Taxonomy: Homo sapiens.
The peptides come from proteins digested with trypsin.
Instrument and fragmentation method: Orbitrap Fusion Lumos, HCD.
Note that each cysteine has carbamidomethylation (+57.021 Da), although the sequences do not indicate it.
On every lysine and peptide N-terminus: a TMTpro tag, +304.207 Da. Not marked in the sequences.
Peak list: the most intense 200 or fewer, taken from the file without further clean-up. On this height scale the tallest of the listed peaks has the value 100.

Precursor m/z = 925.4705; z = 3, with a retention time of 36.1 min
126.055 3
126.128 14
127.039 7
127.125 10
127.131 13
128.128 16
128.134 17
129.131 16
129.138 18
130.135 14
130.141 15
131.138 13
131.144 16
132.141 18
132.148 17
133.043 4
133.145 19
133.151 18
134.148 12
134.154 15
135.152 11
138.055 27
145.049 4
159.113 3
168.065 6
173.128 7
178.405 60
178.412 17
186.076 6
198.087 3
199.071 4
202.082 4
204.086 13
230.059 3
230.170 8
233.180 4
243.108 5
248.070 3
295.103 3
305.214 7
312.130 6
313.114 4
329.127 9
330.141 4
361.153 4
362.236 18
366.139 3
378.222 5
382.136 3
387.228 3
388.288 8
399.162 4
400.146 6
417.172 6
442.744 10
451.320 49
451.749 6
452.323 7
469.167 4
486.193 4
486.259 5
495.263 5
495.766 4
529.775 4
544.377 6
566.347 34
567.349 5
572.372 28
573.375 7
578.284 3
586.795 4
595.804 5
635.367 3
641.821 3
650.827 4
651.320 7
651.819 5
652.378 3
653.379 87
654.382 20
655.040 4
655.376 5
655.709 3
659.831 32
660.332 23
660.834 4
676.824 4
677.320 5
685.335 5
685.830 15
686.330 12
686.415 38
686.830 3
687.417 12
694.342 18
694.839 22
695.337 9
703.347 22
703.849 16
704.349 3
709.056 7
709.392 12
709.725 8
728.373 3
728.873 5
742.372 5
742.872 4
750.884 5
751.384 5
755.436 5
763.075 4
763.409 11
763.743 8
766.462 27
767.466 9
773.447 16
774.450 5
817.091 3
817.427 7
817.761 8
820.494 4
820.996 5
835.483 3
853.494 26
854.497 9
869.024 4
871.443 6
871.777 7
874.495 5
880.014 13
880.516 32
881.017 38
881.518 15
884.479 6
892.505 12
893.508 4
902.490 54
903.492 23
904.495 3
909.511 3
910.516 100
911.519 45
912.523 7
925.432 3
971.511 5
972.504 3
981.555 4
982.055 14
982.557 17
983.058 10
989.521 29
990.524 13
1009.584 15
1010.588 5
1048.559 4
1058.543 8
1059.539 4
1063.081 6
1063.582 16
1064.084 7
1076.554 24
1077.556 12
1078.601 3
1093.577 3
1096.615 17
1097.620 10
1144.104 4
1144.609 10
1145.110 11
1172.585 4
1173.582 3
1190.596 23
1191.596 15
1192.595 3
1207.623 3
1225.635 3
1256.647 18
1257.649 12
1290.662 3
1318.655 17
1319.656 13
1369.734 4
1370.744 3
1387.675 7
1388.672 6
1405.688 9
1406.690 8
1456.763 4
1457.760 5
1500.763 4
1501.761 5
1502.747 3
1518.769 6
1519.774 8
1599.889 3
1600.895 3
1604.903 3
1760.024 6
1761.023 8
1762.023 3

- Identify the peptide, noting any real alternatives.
  GPLNSESSNQSLCSVGSLSDK (prob. 90%)

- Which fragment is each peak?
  {"126.128": "reporter", "127.125": "reporter", "127.131": "reporter", "128.128": "reporter", "128.134": "reporter", "129.131": "reporter", "129.138": "reporter", "130.135": "reporter", "130.141": "reporter", "131.138": "reporter", "131.144": "reporter", "132.141": "reporter", "132.148": "reporter", "133.043": "imm C(cam)", "133.145": "reporter", "133.151": "reporter", "134.148": "reporter", "134.154": "reporter", "135.152": "reporter", "202.082": "NS internal", "230.059": "CS-H2O internal", "243.108": "NQ internal", "248.070": "CS internal", "305.214": "intact tag", "312.130": "SNQ-H2O internal", "330.141": "SNQ internal", "361.153": "SLC internal", "362.236": "b1", "417.172": "SSNQ internal", "451.320": "y1", "452.323": "y1 iso1", "544.377": "a3", "566.347": "y2", "567.349": "y2 iso1", "572.372": "b3", "573.375": "b3 iso1", "635.367": "y3-H2O", "653.379": "y3", "654.382": "y3 iso1", "686.415": "b4", "687.417": "b4 iso1", "755.436": "b5-H2O", "766.462": "y4", "767.466": "y4 iso1", "773.447": "b5", "774.450": "b5 iso1", "835.483": "y5-H2O", "853.494": "y5", "854.497": "y5 iso1", "874.495": "a6", "884.479": "b6-H2O", "892.505": "y6-H2O", "893.508": "y6-H2O iso1", "902.490": "b6", "903.492": "b6 iso1", "904.495": "b6 iso2", "910.516": "y6", "911.519": "y6 iso1", "912.523": "y6 iso2", "971.511": "b7-H2O", "989.521": "b7", "990.524": "b7 iso1", "1009.584": "y7", "1010.588": "y7 iso1", "1048.559": "a8", "1058.543": "b8-H2O", "1059.539": "b8-H2O iso1", "1076.554": "b8", "1077.556": "b8 iso1", "1078.601": "y8-H2O", "1096.615": "y8", "1097.620": "y8 iso1", "1172.585": "b9-H2O", "1173.582": "b9-H2O iso1", "1190.596": "b9", "1191.596": "b9 iso1", "1192.595": "b9 iso2", "1256.647": "y9", "1257.649": "y9 iso1", "1290.662": "a10", "1318.655": "b10", "1319.656": "b10 iso1", "1369.734": "y10", "1370.744": "y10 iso1", "1387.675": "b11-H2O", "1388.672": "b11-H2O iso1", "1405.688": "b11", "1406.690": "b11 iso1", "1456.763": "y11", "1457.760": "y11 iso1", "1500.763": "b12-H2O", "1501.761": "b12-H2O iso1", "1518.769": "b12", "1519.774": "b12 iso1"}